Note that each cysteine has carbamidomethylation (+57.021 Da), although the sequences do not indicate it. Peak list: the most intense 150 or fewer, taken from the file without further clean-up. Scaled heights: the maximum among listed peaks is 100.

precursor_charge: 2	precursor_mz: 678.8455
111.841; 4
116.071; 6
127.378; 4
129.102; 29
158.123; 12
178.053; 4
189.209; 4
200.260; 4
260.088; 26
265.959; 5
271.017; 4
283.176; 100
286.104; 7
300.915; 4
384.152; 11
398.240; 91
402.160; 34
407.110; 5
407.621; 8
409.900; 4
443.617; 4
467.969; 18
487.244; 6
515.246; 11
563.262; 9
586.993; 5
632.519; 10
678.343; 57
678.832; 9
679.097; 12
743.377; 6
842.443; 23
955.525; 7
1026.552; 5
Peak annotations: {"116.071": "y1 +P", "398.240": "y4 +PGK", "743.377": "y7 +DMV", "842.443": "y8 +V", "955.525": "y9 +I", "260.088": "b3 +SGD", "402.160": "b5 +AA", "515.246": "b6 +I", "283.176": "y3-H2O", "384.152": "b5-H2O"}
Peptide candidates:
* SGDAAIVDMVPGKP - 0.99
Mods: none
Formula: C58H97N15O20S
Calculated monoisotopic mass: 1355.6755 Da
Matched intensity: 57%
Bond coverage: 6 of 13
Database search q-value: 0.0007
Measured neutral mass: 1355.676 Da
Cleavage: one end was not made by the enzyme
Residues whose order the peaks leave open: S1-D3, D8-V10, P11-K13

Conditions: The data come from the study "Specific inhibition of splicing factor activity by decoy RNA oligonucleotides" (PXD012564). The sample originates from Homo sapiens. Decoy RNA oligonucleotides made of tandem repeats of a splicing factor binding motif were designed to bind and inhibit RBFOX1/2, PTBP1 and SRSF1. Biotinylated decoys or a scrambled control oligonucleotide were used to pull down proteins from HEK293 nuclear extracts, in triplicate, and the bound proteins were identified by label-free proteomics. Conditions of this sample: strain: HEK293; material: nuclear extract; extract: biotinylated RNA oligonucleotide pull-down. Digest: trypsin. Mass spectrometer: Q Exactive. Fragment m/z values are singly charged equivalents where a charge could be assigned, and as recorded otherwise.